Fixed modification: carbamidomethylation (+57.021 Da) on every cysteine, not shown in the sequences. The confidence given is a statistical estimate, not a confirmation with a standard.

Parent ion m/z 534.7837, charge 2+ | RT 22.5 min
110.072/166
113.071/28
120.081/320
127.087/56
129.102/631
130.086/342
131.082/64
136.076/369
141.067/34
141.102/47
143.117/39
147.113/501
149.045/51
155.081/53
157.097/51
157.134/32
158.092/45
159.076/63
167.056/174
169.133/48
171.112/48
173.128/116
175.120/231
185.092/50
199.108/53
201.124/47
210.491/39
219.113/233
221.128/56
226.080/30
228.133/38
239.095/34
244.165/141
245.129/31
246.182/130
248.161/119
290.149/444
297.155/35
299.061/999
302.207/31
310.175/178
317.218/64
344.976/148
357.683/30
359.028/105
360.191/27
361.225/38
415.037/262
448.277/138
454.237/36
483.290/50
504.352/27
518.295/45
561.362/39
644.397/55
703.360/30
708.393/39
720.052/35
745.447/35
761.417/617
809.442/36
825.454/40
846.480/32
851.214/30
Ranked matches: {"GTTTM(ox)ISLTK": "99%"}
Mods: oxidation on M5
Intensity explained: 26%
Protein: ER membrane protein complex subunit 1 (PHATR_43900, B5Y4Q1)
Residues: 262-271
Protein's organism: Phaeodactylum tricornutum
Measured neutral mass: 1067.553 Da
Peak labels: y1 147.113, y2 248.161, y4 448.277, y5 561.362, y6 708.393, y7 809.442, b2 159.076, y1-H2O 129.102, y1-NH3 130.086, y6-CH4SO 644.397, y7-CH4SO 745.447, b2-H2O 141.067, a2 131.082

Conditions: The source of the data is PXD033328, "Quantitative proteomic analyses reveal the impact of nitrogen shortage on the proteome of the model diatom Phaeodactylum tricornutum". Taxon: Phaeodactylum tricornutum. 20 µg protein stacked in NuPAGE gel, in-gel trypsin digestion, tip-based strong cation exchange into 4 fractions, C18 desalting; nanoLC (Reprosil C18, 140 min gradient) on Q Exactive HF, data-dependent MS/MS. Recorded for this sample: strain: Pt1 CCMP2561; material: cells; time: 7 days. Digest: trypsin. Spectra were recorded on Q Exactive HF using HCD fragmentation.